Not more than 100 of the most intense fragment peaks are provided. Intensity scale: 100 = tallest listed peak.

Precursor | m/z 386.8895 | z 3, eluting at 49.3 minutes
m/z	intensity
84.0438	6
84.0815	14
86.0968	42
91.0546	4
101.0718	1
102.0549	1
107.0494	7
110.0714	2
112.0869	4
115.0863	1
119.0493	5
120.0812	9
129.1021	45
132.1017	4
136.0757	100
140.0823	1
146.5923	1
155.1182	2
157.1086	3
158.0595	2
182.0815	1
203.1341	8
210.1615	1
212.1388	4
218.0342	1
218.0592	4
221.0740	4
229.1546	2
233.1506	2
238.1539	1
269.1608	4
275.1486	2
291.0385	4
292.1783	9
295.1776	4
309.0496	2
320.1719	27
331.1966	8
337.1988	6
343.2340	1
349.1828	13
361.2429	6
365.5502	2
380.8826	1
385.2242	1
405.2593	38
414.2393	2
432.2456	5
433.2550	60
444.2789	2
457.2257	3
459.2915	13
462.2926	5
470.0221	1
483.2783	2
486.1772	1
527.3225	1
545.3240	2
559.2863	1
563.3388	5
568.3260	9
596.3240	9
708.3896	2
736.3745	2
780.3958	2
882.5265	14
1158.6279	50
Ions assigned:
84.0815 → K-NH3 immonium
86.0968 → L/I immonium
112.0869 → R-NH3 immonium
132.1017 → y1
136.0757 → Y immonium
233.1506 → y2
292.1783 → a2
320.1719 → b2
331.1966 → int TTK
343.2340 → y3-H2O
349.1828 → b5^2
361.2429 → y3
380.8826 → parent-H2O^3
405.2593 → a3
432.2456 → int TTKT
433.2550 → b3
444.2789 → y4-H2O
462.2926 → y4
545.3240 → y5-H2O
563.3388 → y5
568.3260 → a4
596.3240 → b4
708.3896 → y6-H2O
780.3958 → b6-H2O
Putative IDs: {"RYIYTTKTL": "near certain"}
Modifications: none | Chemical formula: C54H87N13O15 | Theoretical neutral mass: 1157.6445 Da | Bonds covered: 7 of 8 | Protein match: DNA-directed RNA polymerase III subunit RPC3 (POLR3C, Q9BUI4) | Location: 90-98 | Species: Homo sapiens | Stretches of unproven order: R1-Y2

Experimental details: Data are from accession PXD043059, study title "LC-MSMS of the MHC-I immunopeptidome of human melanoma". Derived from Homo sapiens. Conditions of this sample: extract: MHC class I immunoprecipitated peptides. These are peptides measured without any protease digest. Instrument for these spectra: orbitrap.